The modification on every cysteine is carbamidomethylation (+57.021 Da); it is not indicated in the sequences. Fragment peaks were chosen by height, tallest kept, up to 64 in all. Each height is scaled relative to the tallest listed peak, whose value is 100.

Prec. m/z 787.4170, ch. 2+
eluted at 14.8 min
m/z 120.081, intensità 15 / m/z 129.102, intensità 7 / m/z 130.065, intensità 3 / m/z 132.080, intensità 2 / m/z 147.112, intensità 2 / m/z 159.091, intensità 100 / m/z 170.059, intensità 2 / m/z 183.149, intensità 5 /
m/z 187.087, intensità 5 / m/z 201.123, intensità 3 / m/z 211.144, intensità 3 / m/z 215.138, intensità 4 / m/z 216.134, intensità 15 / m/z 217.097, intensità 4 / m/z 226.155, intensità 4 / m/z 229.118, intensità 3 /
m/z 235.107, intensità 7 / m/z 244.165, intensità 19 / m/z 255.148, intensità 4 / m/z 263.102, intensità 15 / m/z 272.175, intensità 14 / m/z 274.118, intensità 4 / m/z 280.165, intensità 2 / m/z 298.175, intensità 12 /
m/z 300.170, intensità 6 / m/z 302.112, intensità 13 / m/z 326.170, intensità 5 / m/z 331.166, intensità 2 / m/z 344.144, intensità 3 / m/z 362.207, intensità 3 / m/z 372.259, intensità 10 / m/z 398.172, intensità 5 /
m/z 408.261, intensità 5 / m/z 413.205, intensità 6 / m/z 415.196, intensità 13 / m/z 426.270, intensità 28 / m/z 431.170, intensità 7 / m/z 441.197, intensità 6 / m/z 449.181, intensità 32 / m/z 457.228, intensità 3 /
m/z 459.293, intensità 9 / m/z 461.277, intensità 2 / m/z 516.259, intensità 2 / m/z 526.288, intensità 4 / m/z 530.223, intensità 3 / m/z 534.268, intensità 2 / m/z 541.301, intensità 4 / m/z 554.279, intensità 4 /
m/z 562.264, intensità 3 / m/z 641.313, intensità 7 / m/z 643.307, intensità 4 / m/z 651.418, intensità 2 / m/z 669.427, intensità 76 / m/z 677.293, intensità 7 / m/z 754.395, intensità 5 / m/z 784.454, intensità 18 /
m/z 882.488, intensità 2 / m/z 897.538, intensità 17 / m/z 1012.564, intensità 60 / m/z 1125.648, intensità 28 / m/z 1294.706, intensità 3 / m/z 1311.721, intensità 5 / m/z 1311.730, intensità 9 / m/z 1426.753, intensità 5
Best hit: FDWLDLDPLSKPK, probability 99%
Modifications: none; Formula: C75H112N16O21; Monoisotopic mass: 1572.8188 Da; Explained intensity: 88%
Peak identities: 120.081 -> Imm-F; 129.102 -> y_1-H2O; 147.112 -> y_1; 159.091 -> Imm-W; 183.149 -> int(PL-CO); 201.123 -> int(LS); 211.144 -> int(PL); 216.134 -> int(SK); 226.155 -> y_2-H2O; 229.118 -> int(LD); 235.107 -> a_2; 244.165 -> y_2; 263.102 -> b_2; 272.175 -> int(WL-CO); 274.118 -> int(DW-CO); 280.165 -> int(PLS-H2O); 298.175 -> int(PLS); 300.170 -> int(WL); 302.112 -> int(DW); 326.170 -> int(LDP); 344.144 -> int(DLD); 372.259 -> y_3; 415.196 -> int(DWL); 426.270 -> int(PLSK); 431.170 -> b_3-H2O; 441.197 -> int(DLDP); 449.181 -> b_3; 457.228 -> int(LDLD); 459.293 -> y_4; 530.223 -> int(DWLD); 534.268 -> a_4; 562.264 -> b_4; 651.418 -> y_6-H2O; 669.427 -> y_6; 677.293 -> b_5; 784.454 -> y_7; 897.538 -> y_8; 1012.564 -> y_9; 1125.648 -> y_10; 1294.706 -> y_11-NH3; 1311.730 -> y_11; 1426.753 -> y_12

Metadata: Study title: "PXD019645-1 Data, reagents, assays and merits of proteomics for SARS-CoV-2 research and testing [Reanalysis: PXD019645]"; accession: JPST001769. Peptides were produced with trypsin as the protease. The instrument in this experiment was Orbitrap Fusion Lumos.